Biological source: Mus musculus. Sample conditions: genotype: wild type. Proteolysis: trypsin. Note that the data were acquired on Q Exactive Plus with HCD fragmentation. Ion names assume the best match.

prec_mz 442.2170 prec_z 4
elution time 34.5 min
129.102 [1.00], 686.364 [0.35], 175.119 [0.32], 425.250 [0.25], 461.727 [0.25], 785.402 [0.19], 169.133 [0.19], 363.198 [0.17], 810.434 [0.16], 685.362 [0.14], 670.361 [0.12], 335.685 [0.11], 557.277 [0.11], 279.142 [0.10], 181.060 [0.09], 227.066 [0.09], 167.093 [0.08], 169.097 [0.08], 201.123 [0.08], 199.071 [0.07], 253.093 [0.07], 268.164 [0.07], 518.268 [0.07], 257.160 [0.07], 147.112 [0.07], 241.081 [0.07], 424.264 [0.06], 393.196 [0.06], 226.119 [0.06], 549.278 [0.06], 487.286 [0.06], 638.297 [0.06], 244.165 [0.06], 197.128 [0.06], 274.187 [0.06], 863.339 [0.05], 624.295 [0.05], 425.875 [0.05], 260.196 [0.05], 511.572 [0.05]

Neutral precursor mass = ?
First m/z − 1.00728, then × 4: 1764.839 Da.

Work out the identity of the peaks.
175.12 [y1] | 363.20 [y3] | 557.28 [y4] | 279.14 [y4++] | 670.36 [y5] | 335.69 [y5++] | 393.20 [y6++] | 461.73 [y7++] | 518.27 [y8++]

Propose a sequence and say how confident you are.
SKEEQELHDIH(cam)STR (90%)

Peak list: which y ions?
y1, y3, y4, y5, y6, y7 and y8.

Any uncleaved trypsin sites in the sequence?
missed=1; after K2.

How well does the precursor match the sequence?
Calculated m/z 442.2170 implies an error of -0.1 ppm.